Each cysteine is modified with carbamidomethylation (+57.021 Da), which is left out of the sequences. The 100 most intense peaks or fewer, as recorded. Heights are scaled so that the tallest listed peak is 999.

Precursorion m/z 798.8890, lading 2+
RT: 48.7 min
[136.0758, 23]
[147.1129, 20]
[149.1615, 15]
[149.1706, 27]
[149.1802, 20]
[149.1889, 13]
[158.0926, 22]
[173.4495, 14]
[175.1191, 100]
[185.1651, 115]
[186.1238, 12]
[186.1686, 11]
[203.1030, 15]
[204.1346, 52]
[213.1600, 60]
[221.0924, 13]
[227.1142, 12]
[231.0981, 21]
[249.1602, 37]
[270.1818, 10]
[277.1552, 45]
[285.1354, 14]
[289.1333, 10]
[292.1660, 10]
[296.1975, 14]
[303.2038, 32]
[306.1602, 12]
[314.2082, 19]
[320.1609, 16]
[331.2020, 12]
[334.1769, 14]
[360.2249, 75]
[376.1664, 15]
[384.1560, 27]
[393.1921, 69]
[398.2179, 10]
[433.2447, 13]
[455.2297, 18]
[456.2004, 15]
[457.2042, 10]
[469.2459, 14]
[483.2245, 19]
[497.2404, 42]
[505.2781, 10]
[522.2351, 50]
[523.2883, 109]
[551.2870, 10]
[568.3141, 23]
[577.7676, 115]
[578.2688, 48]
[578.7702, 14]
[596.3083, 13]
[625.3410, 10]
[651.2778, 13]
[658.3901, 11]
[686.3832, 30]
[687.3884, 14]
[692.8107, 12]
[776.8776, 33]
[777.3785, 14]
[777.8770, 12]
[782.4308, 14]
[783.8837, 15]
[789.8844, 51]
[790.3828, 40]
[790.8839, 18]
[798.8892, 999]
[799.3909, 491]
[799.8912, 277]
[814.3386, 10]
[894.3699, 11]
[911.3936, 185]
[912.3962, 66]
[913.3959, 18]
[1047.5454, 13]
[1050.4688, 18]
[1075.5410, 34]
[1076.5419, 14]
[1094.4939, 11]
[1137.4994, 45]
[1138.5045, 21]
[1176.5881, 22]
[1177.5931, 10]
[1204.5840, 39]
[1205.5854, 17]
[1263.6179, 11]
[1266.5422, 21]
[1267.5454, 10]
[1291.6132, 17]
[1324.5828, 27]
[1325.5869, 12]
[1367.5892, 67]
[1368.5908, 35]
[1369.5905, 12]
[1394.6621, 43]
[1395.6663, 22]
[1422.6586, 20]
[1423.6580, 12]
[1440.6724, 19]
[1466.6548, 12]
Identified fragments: 136.08 = imm. Y; 158.09 = y(1)-NH3; 175.12 = y(1); 185.17 = a(2); 186.17 = a(2) M+1; 203.10 = internal TE-CO; 213.16 = b(2); 231.10 = internal TE; 289.13 = y(2)-NH3; 296.20 = b(3)-H2O; 306.16 = y(2); 314.21 = b(3); 376.17 = y(3)-NH3; 393.19 = y(3); 456.20 = y(7)^2+; 522.24 = y(4); 577.77 = y(9)^2+; 578.27 = y(9)^2+ M+1; 578.77 = y(9)^2+ M+2; 651.28 = y(5); 658.39 = a(6); 686.38 = b(6); 687.39 = b(6) M+1; 692.81 = y(11)^2+; 789.88 = p-H2O^2+; 790.38 = p-H2O^2+ M+1; 790.88 = p-H2O^2+ M+2; 798.89 = p^2+; 799.39 = p^2+ M+1; 799.89 = p^2+ M+2; 814.34 = y(6); 894.37 = y(7)-NH3; 911.39 = y(7); 912.40 = y(7) M+1; 913.40 = y(7) M+2; 1047.55 = a(9); 1050.47 = y(8)-NH3; 1075.54 = b(9); 1076.54 = b(9) M+1; 1137.50 = y(9)-NH3; 1138.50 = y(9)-NH3 M+1; 1176.59 = a(10); 1177.59 = a(10) M+1; 1204.58 = b(10); 1205.59 = b(10) M+1; 1263.62 = a(11); 1266.54 = y(10)-NH3; 1267.55 = y(10)-NH3 M+1; 1291.61 = b(11); 1367.59 = y(11)-NH3; 1368.59 = y(11)-NH3 M+1; 1369.59 = y(11)-NH3 M+2; 1394.66 = a(12); 1395.67 = a(12) M+1; 1422.66 = b(12); 1423.66 = b(12) M+1; 1466.65 = y(12)-NH3
Leading candidate: LVTESRPYEESMR 0.99
Molecular formula: C67H109N19O24S | Monoisotopic mass: 1595.7614 Da | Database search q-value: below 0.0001 | From protein: ATP synthase gamma chain (atpG, Q8RGE1) | Organism: Fusobacterium nucleatum | Measured neutral mass: 1595.763 Da | Order taken from the database: L1-V2, S5-R6

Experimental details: Sampled organism(s): Fusobacterium nucleatum subsp. nucleatum ATCC 23726. Gel band excision with in-gel trypsin digestion, or reduction/alkylation, acetone precipitation, Lys-C/trypsin digestion of total protein; nanoLC-MS/MS on Orbitrap Fusion ETD with EASY-nLC 1000; MaxQuant label-free quantification. Sample conditions: strain: ATCC 23726; material: cells; genome: NZ_CP028109.1. The protein sample was treated with trypsin for digestion. Instrument used: Orbitrap Fusion. Fragmentation used: HCD.